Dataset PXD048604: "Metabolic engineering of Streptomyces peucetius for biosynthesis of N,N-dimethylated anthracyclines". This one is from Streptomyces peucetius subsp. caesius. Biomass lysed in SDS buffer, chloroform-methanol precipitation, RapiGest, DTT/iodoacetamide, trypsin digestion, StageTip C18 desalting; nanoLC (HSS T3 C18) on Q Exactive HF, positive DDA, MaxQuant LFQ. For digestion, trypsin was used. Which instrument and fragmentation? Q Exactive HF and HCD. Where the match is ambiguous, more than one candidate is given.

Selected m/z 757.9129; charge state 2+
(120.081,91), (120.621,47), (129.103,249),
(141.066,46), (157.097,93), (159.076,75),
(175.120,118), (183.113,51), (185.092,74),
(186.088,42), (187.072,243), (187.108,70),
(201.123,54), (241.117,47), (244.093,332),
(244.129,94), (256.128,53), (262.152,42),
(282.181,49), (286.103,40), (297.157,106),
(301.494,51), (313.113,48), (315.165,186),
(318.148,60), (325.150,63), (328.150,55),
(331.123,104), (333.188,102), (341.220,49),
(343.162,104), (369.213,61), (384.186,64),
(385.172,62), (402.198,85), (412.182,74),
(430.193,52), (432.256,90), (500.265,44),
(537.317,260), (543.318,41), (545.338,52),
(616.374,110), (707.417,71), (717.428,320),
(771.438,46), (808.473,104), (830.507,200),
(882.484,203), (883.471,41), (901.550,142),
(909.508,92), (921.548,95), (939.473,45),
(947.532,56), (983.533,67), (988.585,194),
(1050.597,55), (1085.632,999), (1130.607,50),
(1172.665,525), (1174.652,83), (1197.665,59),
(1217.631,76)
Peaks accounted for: int GV-CO = 129.103; int GV = 157.097; a2 = 159.076; y1 = 175.120; int SP = 185.092; b2 = 187.072; int VS = 187.108; b3 = 244.093; int GVS = 244.129; int PSA = 256.128; y2 = 262.152; a4 = 315.165; b4-H2O = 325.150; y3 = 333.188; b4 = 343.162; int PSAI = 369.213; a5 = 402.198; b5-H2O = 412.182; b5 = 430.193; y4 = 432.256; y11^2 = 543.318; y5 = 545.338; y6 = 616.374; y7 = 717.428; y8 = 830.507; y9 = 901.550; y10 = 988.585; y11 = 1085.632; y12 = 1172.665
Shortlist:
  GEGVSPSAITALVASR: 0.99
Modified residues: none
Calculated mass: 1513.8100 Da
Explained intensity: 66%
Bonds covered: 14 of 15
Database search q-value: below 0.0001